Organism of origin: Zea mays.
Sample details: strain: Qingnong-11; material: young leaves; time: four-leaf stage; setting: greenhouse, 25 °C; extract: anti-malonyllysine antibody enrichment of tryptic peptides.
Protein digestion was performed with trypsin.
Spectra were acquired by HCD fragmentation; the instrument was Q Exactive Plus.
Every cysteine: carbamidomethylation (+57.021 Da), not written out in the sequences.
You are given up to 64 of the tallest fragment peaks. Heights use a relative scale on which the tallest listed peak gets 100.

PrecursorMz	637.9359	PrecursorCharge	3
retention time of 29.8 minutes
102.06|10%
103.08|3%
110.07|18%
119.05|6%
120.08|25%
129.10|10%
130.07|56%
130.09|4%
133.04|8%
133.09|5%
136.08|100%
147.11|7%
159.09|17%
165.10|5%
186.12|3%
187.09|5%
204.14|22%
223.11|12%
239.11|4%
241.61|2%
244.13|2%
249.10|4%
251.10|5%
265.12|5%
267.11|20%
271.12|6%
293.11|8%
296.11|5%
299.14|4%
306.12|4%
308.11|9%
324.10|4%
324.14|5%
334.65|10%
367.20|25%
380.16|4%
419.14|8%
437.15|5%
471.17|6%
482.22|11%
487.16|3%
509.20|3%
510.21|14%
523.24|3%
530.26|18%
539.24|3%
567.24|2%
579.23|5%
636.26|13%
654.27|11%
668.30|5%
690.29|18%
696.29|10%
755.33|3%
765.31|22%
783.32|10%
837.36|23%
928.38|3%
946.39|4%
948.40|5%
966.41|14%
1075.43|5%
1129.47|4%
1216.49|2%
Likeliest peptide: HEGWWSYEFCYYGK
Confidence: confident
Modified residues: only the fixed ones; Calculated monoisotopic mass: 1910.7723 Da; Observed mass: 1910.786 Da
Annotated peaks: 102.06 immonium E; 110.07 immonium H; 120.08 immonium F; 129.10 y1-H2O+; 130.09 y1-NH3+; 133.04 immonium C(cam); 136.08 immonium Y; 147.11 y1+; 159.09 immonium W; 186.12 y2-H2O+; 204.14 y2+; 223.11 internal SY-CO; 239.11 a2+; 249.10 b2-H2O+; 251.10 internal SY; 265.12 internal YE-CO; 267.11 b2+; 293.11 internal YE; 296.11 internal CY-CO; 306.12 b3-H2O+; 308.11 internal FC; 324.10 internal CY; 367.20 y3+; 419.14 internal EFC-H2O; 437.15 internal EFC; 471.17 internal FCY; 482.22 a4+; 487.16 internal CYY; 510.21 b4+; 530.26 y4+; 668.30 a5+; 690.29 y5+; 696.29 b5+; 755.33 a6+; 765.31 b6-H2O+; 783.32 b6+; 837.36 y6+; 928.38 b7-H2O+; 946.39 b7+; 948.40 y7-H2O+; 966.41 y7+; 1075.43 b8+; 1129.47 y8+; 1216.49 y9+